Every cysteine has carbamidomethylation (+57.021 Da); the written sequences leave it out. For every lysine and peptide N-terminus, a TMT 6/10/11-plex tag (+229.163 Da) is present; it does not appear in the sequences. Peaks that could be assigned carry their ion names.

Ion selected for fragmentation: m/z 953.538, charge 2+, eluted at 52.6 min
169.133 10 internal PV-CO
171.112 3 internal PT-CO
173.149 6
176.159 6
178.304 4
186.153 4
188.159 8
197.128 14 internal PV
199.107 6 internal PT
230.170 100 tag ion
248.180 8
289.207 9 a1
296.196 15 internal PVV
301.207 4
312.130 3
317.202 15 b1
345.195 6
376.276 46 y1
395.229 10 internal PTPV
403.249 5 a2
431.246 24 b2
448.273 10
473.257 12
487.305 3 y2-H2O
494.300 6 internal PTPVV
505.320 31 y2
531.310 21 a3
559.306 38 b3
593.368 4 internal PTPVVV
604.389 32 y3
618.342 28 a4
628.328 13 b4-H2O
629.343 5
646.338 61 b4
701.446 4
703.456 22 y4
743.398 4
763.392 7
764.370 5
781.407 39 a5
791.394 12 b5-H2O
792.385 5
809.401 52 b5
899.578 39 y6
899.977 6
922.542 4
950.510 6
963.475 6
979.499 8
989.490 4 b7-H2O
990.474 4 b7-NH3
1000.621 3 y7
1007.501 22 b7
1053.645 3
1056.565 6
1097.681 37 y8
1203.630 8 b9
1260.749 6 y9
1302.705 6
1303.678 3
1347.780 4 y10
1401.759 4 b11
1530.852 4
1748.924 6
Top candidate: SNQSYPTPVVVEK
Chance of being right: 0.99
Formula: C80[13C]8H142N18[15N]2O26
Calculated monoisotopic mass: 1905.0613 Da
Intensity explained: 83%
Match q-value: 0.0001
Taxon: Mus musculus
Neutral mass: 1905.061 Da
Order not shown by the fragments: P8-V9

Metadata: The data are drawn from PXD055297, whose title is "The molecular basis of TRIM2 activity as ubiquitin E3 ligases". The study covers Homo sapiens and Mus musculus. Experimental condition: method: TMT isobaric labelling, high pH reversed-phase fractionation, nanoLC-MS/MS DDA; fraction: fraction 11. Proteolysis: trypsin. Peptides were fragmented with HCD.